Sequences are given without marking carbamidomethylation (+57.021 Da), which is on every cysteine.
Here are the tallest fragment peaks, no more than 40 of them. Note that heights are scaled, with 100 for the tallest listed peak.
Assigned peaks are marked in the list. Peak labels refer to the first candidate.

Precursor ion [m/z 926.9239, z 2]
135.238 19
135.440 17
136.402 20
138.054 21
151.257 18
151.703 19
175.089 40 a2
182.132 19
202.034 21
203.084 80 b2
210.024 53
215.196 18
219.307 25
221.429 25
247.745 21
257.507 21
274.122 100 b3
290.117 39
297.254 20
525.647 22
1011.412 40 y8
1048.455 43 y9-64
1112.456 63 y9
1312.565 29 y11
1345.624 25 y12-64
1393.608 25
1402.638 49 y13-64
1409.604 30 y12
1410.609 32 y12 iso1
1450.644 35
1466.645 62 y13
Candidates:
* AMALGPSLTTEDEM[Oxidation]QSR (confidence 90%)
Modifications: oxidation on M14; Precursor mass error: -0.5 ppm; Share of listed intensity explained: 56%; Backbone bonds with an ion: 7 of 16; Neutral mass: 1851.833 Da

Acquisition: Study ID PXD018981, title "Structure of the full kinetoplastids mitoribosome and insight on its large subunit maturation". Organisms in this study: Leishmania tarentolae and Trypanosoma cruzi cruzi. The proteins underwent trypsin digestion. What were the spectra measured on? Q Exactive.